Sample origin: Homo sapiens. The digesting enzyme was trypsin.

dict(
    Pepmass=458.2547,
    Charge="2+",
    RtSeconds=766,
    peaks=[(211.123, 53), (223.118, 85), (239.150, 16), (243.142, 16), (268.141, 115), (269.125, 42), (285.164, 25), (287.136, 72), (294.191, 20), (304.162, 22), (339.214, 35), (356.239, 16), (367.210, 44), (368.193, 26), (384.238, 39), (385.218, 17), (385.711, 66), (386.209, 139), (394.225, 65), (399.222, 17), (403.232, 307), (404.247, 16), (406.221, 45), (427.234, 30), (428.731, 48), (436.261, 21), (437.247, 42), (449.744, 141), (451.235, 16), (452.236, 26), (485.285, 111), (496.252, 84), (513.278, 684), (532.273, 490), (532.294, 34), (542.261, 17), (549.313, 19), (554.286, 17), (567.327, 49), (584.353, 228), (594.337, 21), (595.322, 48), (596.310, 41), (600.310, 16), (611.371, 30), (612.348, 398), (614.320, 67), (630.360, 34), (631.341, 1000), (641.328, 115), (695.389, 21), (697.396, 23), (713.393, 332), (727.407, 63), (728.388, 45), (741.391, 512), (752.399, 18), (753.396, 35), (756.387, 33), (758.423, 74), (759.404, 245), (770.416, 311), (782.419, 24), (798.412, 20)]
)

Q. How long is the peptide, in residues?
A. The peptide is 7 residues long.

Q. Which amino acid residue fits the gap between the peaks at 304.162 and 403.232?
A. The separation is 99.070, consistent with valine (V) at residue mass 99.068.

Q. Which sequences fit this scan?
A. (cam)-ARVEVER
P(correct): 0.90

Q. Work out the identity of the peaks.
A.
y(5): 631.341
b(4): 513.278
b(6): 741.391
y(4): 532.273
b(5): 612.348
a(6): 713.393
y(6)-NH3: 770.416
y(3): 403.232
a(5): 584.353
parent-NH3++: 449.744
b(2)-NH3: 268.141
a(4): 485.285
b(4)-NH3: 496.252
y(2)-NH3: 287.136
y(5)-NH3: 614.320
y(6)-NH3++: 385.711
y(6)++: 394.225
b(5)-NH3: 595.322
b(3)-NH3: 367.210
b(3): 384.238
b(2): 285.164
y(2): 304.162
b(5)-H2O: 594.337
y(3)-H2O: 385.218
a(3): 356.239